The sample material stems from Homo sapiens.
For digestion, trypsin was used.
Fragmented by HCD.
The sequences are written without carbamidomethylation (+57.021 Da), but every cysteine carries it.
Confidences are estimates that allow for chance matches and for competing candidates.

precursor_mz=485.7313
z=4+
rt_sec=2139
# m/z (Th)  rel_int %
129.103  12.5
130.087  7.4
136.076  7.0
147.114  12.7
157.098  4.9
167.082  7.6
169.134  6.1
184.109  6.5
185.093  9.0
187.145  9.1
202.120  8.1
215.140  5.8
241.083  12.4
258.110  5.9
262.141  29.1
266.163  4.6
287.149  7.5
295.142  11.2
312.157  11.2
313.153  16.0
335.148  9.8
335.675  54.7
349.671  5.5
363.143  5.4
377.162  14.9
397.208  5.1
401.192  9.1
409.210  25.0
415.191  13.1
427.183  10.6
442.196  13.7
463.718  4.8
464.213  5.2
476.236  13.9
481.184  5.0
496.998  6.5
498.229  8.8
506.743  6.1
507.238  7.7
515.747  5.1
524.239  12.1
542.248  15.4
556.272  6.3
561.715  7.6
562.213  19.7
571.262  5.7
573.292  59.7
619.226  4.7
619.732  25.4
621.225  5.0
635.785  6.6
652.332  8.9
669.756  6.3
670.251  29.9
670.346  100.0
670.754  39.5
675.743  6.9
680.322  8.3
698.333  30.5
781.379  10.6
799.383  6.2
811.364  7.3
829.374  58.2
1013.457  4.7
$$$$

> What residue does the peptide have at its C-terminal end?
It is lysine (K).

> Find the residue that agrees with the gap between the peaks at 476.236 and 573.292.
The residue matching the gap of 97.056 is proline (P), residue mass 97.053.

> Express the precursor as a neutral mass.
Subtract 1.00728 from the m/z and multiply the result by 4: 1938.896 Da.

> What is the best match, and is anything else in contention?
1. KHMDSVMPSQEPPVDDK, very high

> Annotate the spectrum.
147.114 (y1+) | 262.141 (y2+) | 476.236 (y4+) | 573.292 (y5+) | 287.149 (y5++) | 670.346 (y6+) | 335.675 (y6++) | 799.383 (y7+) | 556.272 (y10++) | 266.163 (b2+) | 397.208 (b3+) | 698.333 (b6+) | 349.671 (b6++) | 829.374 (b7+) | 415.191 (b7++) | 463.718 (b8++) | 1013.457 (b9+) | 507.238 (b9++) | 571.262 (b10++) | 635.785 (b11++) | 129.103 (y1-H2O+) | 130.087 (y1-NH3+) | 652.332 (y6-H2O+) | 781.379 (y7-H2O+) | 680.322 (b6-H2O+) | 811.364 (b7-H2O+) | 498.229 (b9-H2O++) | 157.098 (int PS-CO) | 167.082 (int PS-H2O) | 185.093 (int PS) | 258.110 (int QE) | 295.142 (int PSQ-H2O) | 312.157 (int PVD) | 313.153 (int PSQ) | 409.210 (int PPVD) | 427.183 (int PVDD) | 442.196 (int PSQE) | 524.239 (int PPVDD)

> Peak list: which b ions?
b2, b3, b6, b7, b8, b9, b10 and b11.

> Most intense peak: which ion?
m/z 670.346 is labelled y6+, which refers to the last 6 residues (PPVDDK), charge 1+.